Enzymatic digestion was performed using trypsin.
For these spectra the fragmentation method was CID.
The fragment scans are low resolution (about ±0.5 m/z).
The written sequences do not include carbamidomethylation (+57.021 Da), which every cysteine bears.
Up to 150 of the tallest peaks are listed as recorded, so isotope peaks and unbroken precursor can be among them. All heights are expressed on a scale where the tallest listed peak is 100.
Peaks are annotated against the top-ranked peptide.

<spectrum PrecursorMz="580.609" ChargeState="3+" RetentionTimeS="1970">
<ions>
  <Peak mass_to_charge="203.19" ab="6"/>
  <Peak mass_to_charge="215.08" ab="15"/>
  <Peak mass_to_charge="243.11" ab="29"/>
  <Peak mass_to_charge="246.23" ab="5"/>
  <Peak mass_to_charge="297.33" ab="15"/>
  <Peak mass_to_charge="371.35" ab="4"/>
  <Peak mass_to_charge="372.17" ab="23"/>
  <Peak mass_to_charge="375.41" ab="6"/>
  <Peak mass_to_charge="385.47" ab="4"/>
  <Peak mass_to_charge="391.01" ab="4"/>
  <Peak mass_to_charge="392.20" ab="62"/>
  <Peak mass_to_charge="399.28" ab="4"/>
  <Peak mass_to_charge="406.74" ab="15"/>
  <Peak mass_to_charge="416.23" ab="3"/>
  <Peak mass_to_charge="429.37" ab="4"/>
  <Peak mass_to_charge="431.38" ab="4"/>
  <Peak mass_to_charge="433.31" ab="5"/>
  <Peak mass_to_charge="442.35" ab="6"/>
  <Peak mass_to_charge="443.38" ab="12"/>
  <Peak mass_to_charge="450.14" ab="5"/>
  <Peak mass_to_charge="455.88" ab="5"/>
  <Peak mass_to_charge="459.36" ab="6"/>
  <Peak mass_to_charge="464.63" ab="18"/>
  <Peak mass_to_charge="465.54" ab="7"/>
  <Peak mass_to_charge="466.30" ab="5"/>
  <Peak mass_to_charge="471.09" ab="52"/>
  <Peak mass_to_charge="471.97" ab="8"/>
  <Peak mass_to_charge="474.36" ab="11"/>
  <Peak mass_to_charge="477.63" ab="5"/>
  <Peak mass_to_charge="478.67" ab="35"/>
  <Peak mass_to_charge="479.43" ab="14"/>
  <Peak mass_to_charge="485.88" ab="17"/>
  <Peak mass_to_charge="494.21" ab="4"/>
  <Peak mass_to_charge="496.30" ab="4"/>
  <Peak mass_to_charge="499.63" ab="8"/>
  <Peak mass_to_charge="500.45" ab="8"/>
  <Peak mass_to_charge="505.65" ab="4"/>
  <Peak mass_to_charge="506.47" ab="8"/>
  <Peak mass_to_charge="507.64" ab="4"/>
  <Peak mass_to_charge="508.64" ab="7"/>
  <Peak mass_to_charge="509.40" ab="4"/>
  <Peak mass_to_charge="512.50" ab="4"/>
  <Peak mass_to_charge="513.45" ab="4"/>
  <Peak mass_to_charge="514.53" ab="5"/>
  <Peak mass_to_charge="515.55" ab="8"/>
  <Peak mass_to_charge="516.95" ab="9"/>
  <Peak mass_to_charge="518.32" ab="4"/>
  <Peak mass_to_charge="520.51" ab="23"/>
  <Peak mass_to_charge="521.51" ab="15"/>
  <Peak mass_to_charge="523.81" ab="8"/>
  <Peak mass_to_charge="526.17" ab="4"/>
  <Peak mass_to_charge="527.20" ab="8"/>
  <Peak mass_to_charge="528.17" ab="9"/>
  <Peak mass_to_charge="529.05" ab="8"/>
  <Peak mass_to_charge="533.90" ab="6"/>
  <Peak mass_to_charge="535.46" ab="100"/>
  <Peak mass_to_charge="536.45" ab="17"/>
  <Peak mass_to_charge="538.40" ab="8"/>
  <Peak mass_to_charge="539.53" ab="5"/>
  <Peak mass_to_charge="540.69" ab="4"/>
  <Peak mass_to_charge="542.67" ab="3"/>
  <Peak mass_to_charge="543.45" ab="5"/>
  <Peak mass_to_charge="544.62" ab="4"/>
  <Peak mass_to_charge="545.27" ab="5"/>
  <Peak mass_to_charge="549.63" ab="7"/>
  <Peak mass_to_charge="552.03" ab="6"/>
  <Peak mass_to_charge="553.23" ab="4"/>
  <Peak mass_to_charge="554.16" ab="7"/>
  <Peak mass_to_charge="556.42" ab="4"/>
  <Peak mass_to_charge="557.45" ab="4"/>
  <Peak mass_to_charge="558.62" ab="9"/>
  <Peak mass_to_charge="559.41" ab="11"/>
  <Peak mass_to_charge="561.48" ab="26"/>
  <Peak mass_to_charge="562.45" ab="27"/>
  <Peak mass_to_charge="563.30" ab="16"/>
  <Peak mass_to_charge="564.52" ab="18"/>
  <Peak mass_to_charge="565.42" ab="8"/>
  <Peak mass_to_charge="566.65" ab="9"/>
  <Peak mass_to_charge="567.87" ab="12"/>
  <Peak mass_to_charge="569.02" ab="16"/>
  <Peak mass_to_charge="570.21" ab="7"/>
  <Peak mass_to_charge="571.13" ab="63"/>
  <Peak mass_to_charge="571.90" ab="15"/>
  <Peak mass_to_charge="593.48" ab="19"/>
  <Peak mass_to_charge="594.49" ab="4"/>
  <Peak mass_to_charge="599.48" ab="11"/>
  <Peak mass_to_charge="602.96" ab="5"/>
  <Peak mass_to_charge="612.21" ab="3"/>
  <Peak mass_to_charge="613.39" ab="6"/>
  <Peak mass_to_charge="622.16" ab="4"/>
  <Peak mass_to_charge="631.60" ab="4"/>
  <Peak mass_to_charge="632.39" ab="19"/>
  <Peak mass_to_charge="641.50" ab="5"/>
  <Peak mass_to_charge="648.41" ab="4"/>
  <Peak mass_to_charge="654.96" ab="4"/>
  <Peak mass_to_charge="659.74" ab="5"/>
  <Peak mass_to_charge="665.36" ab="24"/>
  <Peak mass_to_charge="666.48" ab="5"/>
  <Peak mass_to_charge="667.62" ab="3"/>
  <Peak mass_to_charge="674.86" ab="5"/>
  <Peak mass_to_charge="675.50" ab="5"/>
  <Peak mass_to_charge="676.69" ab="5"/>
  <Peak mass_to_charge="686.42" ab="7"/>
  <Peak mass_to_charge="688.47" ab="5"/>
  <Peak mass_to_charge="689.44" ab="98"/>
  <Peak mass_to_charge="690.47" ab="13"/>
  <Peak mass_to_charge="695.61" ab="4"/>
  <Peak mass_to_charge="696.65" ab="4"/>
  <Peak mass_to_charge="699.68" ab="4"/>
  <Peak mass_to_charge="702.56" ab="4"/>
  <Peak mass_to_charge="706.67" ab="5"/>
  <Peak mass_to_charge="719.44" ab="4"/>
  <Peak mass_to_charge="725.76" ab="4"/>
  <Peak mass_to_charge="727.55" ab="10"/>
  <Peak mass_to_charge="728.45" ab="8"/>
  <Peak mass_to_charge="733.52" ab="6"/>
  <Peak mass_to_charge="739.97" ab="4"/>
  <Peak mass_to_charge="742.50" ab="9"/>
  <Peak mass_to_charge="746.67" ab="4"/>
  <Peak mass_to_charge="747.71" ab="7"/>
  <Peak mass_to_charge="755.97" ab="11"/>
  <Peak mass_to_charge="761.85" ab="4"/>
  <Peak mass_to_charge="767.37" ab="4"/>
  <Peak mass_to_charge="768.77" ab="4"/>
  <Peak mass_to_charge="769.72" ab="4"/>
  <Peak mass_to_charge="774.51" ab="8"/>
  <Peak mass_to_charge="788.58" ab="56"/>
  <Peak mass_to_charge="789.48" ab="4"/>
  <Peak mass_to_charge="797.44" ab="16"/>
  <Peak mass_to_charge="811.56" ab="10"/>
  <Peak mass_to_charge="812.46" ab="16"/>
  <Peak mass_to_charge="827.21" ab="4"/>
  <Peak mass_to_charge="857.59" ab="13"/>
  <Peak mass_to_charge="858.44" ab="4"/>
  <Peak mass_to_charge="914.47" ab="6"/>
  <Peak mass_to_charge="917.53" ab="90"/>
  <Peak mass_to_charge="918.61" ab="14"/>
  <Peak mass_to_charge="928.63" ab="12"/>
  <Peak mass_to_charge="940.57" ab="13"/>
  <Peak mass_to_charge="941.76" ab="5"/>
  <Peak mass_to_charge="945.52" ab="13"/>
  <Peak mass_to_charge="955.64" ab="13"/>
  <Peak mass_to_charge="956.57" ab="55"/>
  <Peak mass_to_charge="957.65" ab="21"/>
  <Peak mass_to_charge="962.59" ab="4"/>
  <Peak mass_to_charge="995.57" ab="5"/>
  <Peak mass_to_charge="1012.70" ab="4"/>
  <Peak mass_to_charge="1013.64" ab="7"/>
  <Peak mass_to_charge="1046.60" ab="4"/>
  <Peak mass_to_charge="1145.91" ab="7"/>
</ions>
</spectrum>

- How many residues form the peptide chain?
  It contains 15 residues.

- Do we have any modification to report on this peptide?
  Yes, it carries oxidation on M12.

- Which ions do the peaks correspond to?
  y6 at 665.36, y7 +F at 812.46, y7^2 at 406.74, y10^2 +EDA at 564.52, b3 +KEI at 371.35, b4 +E at 500.45, b5 +L at 613.39, b6 +E at 742.50, b7 +D at 857.59, b8 +A at 928.63, b14-18^2 at 788.58, b14^2 or y14-18^2 at 797.44, y6 isotope at 666.48, b7 isotope at 858.44

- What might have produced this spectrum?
  KEIELEDAFENM(ox)GAK
Certainty: high, 99%